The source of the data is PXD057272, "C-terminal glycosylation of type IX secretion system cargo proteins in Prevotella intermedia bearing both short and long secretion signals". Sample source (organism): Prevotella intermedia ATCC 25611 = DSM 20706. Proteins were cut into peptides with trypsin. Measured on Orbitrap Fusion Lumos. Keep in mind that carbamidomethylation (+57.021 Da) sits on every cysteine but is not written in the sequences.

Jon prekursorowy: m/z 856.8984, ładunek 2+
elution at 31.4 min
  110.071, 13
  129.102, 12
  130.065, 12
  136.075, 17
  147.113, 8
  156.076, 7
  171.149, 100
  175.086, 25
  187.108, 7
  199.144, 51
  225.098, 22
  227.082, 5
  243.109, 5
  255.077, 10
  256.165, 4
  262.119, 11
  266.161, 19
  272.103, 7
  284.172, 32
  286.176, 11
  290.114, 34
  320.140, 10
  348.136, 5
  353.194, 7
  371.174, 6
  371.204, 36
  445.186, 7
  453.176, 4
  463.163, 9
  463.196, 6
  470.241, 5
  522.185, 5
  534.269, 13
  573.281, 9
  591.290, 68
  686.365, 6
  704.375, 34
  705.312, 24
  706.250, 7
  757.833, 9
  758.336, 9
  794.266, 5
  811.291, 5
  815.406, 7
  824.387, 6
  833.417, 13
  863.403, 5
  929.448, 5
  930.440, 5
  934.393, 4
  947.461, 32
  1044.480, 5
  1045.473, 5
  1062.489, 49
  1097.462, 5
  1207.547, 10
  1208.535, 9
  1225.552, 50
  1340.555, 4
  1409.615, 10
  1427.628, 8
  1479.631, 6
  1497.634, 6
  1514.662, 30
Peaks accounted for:
m/z 147.113: y1
m/z 284.172: y2
m/z 371.204: y3
m/z 534.269: y4
m/z 591.290: y5
m/z 704.375: y6
m/z 833.417: y7
m/z 947.461: y8
m/z 1062.489: y9
m/z 1225.552: y10
m/z 1427.628: y11
m/z 1514.662: y12
m/z 757.833: y12^2
m/z 199.144: b2
m/z 286.176: b3
m/z 129.102: y1-H2O
m/z 266.161: y2-H2O
m/z 353.194: y3-H2O
m/z 573.281: y5-H2O
m/z 686.365: y6-H2O
m/z 815.406: y7-H2O
m/z 929.448: y8-H2O
m/z 930.440: y8-NH3
m/z 1044.480: y9-H2O
m/z 1207.547: y10-H2O
m/z 1208.535: y10-NH3
m/z 1409.615: y11-H2O
m/z 705.312: y11-H2O^2
m/z 1497.634: y12-NH3
m/z 470.241: b4-H2O
m/z 171.149: a2
m/z 187.108: int. VS
m/z 225.098: int. SH
m/z 262.119: int. SW(ox)-CO
m/z 272.103: int. SW(ox)-H2O
m/z 290.114: int. SW(ox)
m/z 445.186: int. GYSH
m/z 453.176: int. SW(ox)Y
m/z 522.185: int. YDNE
m/z 110.071: immonium H
m/z 136.075: immonium Y
m/z 758.336: y12^2+i
Rank 1: VVSW(ox)YDNEIGYSHK (highly likely)
Modifications: oxidation on W4
Elemental formula: C78H109N19O25
Monoisotopic mass: 1711.7842 Da
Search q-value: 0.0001
Neutral mass: 1711.782 Da
Order not fixed by the main ion series: none